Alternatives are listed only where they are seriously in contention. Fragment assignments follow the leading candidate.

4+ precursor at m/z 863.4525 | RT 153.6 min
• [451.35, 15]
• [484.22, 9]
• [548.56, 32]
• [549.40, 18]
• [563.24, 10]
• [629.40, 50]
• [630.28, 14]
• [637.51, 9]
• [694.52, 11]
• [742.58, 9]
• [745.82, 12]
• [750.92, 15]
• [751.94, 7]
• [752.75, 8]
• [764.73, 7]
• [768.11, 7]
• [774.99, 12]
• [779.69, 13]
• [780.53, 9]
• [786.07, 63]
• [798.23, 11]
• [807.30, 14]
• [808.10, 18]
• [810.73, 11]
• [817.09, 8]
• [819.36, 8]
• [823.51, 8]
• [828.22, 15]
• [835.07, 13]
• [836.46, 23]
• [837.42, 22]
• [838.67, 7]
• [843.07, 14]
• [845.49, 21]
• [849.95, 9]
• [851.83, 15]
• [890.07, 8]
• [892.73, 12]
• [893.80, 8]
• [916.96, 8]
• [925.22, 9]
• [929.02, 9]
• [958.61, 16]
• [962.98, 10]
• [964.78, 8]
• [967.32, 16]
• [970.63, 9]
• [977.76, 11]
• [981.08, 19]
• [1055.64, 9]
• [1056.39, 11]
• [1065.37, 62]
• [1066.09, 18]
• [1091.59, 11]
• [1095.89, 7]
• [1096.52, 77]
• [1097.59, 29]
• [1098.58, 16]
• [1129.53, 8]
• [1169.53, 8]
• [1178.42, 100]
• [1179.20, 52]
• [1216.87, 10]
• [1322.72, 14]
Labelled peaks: y6 at 629.40, y7 at 742.58, y9 at 970.63, y13++ at 764.73, y18++ at 981.08, y20++ at 1065.37, y21++ at 1129.53, y22++ at 1178.42, b3 at 694.52, b5 at 836.46, b7 at 1096.52, b9 at 1322.72, b16++ at 962.98, b18++ at 1091.59, y6 M+1 at 630.28, b7 M+1 at 1097.59
Matches:
#1 [TMTpro]-EFLAAMEPEPAPAPAPEEWLDILGNGLLR | 90%
Modifications: a TMTpro tag on the N-terminus
Error: -1.6 ppm
Cleavages seen: 11 of 28
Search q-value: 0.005
Protein's organism: Homo sapiens

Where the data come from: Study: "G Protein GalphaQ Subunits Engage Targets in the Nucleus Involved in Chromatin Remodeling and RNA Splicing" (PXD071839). Sample from Homo sapiens. enzyme=trypsin. The peptide ions were fragmented by CID; the mass spectrometer was Orbitrap Fusion. Fragments were measured at unit resolution, so match them within 0.5 m/z.